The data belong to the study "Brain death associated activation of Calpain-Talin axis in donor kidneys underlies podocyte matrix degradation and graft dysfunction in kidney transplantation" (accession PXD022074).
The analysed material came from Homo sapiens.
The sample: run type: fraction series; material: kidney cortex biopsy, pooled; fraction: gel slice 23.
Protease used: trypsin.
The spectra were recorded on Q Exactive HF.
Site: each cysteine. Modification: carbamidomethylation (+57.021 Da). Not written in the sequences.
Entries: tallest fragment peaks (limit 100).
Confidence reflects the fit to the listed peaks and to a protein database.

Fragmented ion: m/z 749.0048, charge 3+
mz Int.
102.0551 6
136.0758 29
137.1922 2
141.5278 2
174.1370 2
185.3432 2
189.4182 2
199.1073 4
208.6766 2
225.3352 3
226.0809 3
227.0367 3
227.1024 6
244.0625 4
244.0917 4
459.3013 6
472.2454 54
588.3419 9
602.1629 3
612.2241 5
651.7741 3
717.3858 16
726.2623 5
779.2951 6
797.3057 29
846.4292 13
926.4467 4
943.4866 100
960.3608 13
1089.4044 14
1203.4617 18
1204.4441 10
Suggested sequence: (ac)-SSEHENAYENVPEEEGKVR 0.85; else something unlisted 0.15
Chemical formula: C93H141N27O38 | Calculated mass: 2243.9931 Da | Matched intensity: 91% | From protein: PDZK1-interacting protein 1 (PDZK1IP1, Q13113)
Peak identities:
  102.0551 a1
  136.0758 immonium Y
  199.1073 internal PE-CO
  226.0809 internal EN-H2O
  227.1024 internal PE
  244.0917 internal EN
  459.3013 y4
  472.2454 y8++
  588.3419 y5
  612.2241 b5
  651.7741 b11++
  717.3858 y6
  726.2623 b6
  779.2951 b7-H2O
  797.3057 b7
  846.4292 y7
  926.4467 y8-NH3
  943.4866 y8
  960.3608 b8
  1089.4044 b9
  1203.4617 b10